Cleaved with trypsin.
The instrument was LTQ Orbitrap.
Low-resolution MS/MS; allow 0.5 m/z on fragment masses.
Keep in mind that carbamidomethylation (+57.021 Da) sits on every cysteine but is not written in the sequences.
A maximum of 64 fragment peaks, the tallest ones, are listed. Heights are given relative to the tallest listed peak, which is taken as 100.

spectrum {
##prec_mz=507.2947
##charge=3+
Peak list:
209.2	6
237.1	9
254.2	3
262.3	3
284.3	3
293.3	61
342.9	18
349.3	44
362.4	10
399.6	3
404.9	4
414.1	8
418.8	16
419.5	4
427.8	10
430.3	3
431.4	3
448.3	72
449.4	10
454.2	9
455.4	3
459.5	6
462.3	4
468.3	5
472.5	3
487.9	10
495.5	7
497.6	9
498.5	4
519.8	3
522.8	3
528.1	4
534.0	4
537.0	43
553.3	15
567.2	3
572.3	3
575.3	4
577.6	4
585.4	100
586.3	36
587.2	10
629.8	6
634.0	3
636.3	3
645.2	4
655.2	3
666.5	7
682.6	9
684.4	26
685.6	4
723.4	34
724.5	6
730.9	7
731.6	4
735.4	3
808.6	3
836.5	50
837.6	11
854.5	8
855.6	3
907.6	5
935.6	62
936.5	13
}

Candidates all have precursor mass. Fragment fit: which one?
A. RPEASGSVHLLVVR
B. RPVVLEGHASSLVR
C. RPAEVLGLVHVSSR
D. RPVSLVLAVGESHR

Answer: C, RPAEVLGLVHVSSR. Matching the b and y ions to the spectrum gives 8 for A, 5 for B, 25 for C and 14 for D.

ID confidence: 0.99
Peaks accounted for:
| m/z | ion |
|---|---|
| 237.1 | b2-NH3 |
| 254.2 | b2 |
| 262.3 | y2 |
| 293.3 | y5++ |
| 342.9 | y6++ |
| 349.3 | y3 |
| 362.4 | b7++ |
| 418.8 | b8++ or y8-H2O++ |
| 427.8 | y8++ |
| 430.3 | y4-H2O |
| 448.3 | y4 |
| 449.4 | y4 isotope |
| 454.2 | b4 |
| 455.4 | b4 isotope |
| 534.0 | y10++ |
| 537.0 | b10++ |
| 553.3 | b5 |
| 585.4 | y5 |
| 586.3 | y5 isotope |
| 634.0 | y12++ |
| 666.5 | b6 |
| 682.6 | y13++ |
| 684.4 | y6 |
| 685.6 | y6 isotope |
| 723.4 | b7 |
| 724.5 | b7 isotope |
| 836.5 | b8 |
| 837.6 | b8 isotope |
| 854.5 | y8 |
| 855.6 | y8 isotope |
| 935.6 | b9 |
| 936.5 | b9 isotope |